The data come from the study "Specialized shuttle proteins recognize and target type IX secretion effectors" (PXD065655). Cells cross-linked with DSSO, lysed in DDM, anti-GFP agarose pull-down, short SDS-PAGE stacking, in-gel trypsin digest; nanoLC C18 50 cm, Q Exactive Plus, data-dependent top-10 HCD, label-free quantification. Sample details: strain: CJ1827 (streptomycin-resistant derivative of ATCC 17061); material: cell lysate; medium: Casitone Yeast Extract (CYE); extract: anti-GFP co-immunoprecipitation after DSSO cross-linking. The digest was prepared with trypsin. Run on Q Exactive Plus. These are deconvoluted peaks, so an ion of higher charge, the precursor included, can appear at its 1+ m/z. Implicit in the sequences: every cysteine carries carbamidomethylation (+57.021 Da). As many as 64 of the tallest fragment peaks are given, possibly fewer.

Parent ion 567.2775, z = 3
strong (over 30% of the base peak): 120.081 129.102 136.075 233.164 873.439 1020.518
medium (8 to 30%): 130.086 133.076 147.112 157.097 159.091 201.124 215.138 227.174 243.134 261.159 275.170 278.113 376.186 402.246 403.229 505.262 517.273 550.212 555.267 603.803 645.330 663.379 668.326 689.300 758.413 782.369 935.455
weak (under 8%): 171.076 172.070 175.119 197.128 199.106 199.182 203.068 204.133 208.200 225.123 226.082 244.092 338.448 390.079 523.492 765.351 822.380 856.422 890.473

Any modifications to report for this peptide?
No.

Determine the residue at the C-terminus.
Lysine, written K.

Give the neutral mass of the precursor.
The neutral mass is 1698.811 Da, from (m/z − 1.00728) × 3.

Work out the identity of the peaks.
{"147.11": "y1 +K", "204.13": "y2 +G", "275.17": "y3 +A", "505.26": "y5 +TE", "668.33": "y6 +Y", "782.37": "y7 +N", "157.10": "b2 +GV", "130.09": "y1-NH3", "129.10": "a2", "136.08": "immonium Y"}

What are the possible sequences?
GVELYNELNYTEAGK
Estimated probability: 99%
Other contenders: none

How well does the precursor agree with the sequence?
The m/z should be 567.2773 in theory, so the error is +0.3 ppm.